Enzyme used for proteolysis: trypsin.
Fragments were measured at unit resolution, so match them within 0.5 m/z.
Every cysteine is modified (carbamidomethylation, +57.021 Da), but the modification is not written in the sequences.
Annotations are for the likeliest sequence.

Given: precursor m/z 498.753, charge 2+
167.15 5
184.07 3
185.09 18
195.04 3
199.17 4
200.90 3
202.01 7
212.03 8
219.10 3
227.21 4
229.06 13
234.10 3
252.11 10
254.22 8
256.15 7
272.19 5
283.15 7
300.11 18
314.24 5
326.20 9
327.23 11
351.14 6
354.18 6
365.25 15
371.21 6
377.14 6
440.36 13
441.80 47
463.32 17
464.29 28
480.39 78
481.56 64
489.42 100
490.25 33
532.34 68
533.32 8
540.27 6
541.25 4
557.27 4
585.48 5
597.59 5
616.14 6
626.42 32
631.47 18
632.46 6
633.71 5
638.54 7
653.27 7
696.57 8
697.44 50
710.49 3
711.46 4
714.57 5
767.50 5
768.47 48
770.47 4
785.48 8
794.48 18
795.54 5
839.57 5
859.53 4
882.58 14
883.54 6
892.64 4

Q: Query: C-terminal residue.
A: K (lysine).

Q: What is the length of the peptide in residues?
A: The peptide has 9 residues.

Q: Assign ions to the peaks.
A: 327.23 y3+ +GDK(+8.01); 440.36 y4+ +I; 626.42 y5+ +W; 697.44 y6+ +A; 768.47 y7+ +A; 882.58 y8+ +N; 441.80 y8++; 229.06 b2+ +NN; 300.11 b3+ +A; 371.21 b4+ +A; 557.27 b5+ +W; 252.11 y2-H2O+; 212.03 b2-NH3+; 283.15 b3-NH3+; 354.18 b4-NH3+; 540.27 b5-NH3+; 653.27 b6-NH3+; 272.19 a3+; 489.42 parent-H2O++; 883.54 y8+ M+1

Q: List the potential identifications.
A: NNAAWIGDK(+8.01) (confidence 0.99)

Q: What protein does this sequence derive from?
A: Zinc metalloproteinase aureolysin (aur, P81177), residues 321 to 329; the same sequence is also encoded elsewhere (other genes: 7).

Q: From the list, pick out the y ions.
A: y3, y4, y5, y6, y7 and y8.